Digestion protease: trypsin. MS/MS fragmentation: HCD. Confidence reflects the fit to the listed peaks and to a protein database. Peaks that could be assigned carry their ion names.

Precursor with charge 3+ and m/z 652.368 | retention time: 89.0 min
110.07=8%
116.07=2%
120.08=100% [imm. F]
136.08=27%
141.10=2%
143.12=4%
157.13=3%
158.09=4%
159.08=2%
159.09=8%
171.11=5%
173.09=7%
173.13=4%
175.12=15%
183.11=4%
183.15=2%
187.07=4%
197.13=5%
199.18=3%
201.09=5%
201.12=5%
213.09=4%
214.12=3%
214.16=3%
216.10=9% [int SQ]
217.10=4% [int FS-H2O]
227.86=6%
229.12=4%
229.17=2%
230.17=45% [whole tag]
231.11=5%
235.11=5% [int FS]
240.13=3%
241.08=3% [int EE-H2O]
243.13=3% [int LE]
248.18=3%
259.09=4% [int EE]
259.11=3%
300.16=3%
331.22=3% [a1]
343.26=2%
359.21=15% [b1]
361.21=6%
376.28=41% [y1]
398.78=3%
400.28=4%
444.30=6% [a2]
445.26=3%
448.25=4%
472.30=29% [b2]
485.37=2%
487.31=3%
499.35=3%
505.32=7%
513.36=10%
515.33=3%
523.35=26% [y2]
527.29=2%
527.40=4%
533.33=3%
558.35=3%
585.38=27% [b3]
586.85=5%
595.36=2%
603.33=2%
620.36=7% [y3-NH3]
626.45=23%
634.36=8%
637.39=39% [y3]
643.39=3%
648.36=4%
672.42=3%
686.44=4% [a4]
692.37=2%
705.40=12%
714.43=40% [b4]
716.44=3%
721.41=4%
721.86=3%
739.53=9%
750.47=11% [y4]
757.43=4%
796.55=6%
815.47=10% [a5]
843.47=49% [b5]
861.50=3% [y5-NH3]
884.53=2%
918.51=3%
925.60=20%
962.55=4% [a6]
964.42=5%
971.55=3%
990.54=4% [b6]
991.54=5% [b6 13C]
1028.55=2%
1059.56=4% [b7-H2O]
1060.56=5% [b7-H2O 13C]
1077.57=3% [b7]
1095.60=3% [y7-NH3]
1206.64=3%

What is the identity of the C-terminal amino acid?
K (lysine).

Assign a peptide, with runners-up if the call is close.
* [TMT6plex]-EILEEFSQINFK[TMT6plex]: confident, 99%

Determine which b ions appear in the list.
b1, b2, b3, b4, b5, b6 and b7.